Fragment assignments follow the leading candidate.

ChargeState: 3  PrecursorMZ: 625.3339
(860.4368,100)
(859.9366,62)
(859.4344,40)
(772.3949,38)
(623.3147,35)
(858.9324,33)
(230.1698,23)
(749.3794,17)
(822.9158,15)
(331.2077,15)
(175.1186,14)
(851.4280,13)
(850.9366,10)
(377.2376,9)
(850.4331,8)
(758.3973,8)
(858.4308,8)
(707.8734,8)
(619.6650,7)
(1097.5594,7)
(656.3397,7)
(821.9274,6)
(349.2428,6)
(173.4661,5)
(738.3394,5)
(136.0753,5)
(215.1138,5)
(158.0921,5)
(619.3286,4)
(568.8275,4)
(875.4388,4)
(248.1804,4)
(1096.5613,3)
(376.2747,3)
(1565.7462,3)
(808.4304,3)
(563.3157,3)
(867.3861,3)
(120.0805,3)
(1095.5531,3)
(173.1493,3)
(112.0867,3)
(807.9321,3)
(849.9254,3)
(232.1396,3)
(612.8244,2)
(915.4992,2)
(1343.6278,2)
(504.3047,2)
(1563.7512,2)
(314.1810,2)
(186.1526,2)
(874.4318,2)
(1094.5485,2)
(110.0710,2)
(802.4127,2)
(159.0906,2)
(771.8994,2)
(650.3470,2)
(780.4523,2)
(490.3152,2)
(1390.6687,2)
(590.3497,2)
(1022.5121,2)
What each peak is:
- y1, 175.12
- y2, 232.14
- y3, 331.21
- y5, 623.31
- y6, 738.34
- y7, 867.39
- y8++, 612.82
- y9++, 656.34
- y10++, 749.38
- b1, 377.24
- b2, 563.32
- b3, 650.35
- b4++, 504.30
- b5++, 568.83
- b7++, 707.87
- b8++, 772.39
- b9++, 821.93
- b10++, 850.43
- y1-NH3, 158.09
- y2-NH3, 215.11
- y3-NH3, 314.18
- a1, 349.24
- precursor-H2O+++, 619.33
- imm R-NH3, 112.09
- imm F, 120.08
- imm Y, 136.08
- imm W, 159.09
- intact tag, 230.17
- precursor-H2O+++ isotope, 619.67
- b10++ isotope, 850.94
Possible identities:
  [+229.1629]-FWSK[+229.1629]EDYEVGR, probability 0.99
Mods: a TMT 6/10/11-plex tag on the N-terminus and a TMT 6/10/11-plex tag on K4
Bond coverage: 10 of 10
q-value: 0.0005
From protein: Phosphoribosylaminoimidazole-succinocarboxamide synthase (CTHT_0064510, G0SEP7)
Protein's organism: Chaetomium thermophilum
Precursor neutral mass: 1872.980 Da
Residues the ladder does not order: none

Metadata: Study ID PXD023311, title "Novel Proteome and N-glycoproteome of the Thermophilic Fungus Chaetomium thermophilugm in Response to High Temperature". The sample was sourced from Thermochaetoides thermophila. Sample conditions: strain: CGMCC 3.17990; material: mycelium; medium: CCM medium; time: 3 days growth; temperature: 30, 50 and 55 °C mixed in one TMT set; fraction: 5. Digestion: trypsin. Acquisition: HCD on Q Exactive Plus.